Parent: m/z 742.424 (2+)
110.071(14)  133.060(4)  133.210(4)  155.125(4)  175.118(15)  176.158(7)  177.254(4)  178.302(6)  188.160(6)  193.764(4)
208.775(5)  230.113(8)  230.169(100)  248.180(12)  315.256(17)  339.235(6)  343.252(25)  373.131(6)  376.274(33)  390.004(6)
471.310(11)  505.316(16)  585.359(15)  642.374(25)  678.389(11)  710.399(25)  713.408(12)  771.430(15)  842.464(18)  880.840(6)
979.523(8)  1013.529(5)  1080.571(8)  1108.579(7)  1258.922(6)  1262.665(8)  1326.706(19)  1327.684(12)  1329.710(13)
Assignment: [TMT6plex]-LQNWAHEK[TMT6plex] (prob. 99%)
Molecular formula: C62[13C]8H108N16[15N]2O17
Theoretical neutral mass: 1482.8349 Da
Matched intensity: 57%
Bond coverage: 6 of 7
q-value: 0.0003
Neutral mass: 1482.833 Da
Residues the ladder does not order: N3-W4
Matched peaks:
- y1, 376.274
- y2, 505.316
- y3, 642.374
- y4, 713.408
- y6, 1013.529
- b1, 343.252
- b2, 471.310
- b4, 771.430
- b5, 842.464
- b6, 979.523
- a1, 315.256
- H immonium, 110.071
- tag ion, 230.169

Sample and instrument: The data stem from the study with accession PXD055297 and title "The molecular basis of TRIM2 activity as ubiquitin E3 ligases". Species listed for the study: Homo sapiens and Mus musculus. Experimental condition: method: TMT isobaric labelling, high pH reversed-phase fractionation, nanoLC-MS/MS DDA; fraction: fraction 3. For digestion, trypsin was used. Ion dissociation was performed by HCD.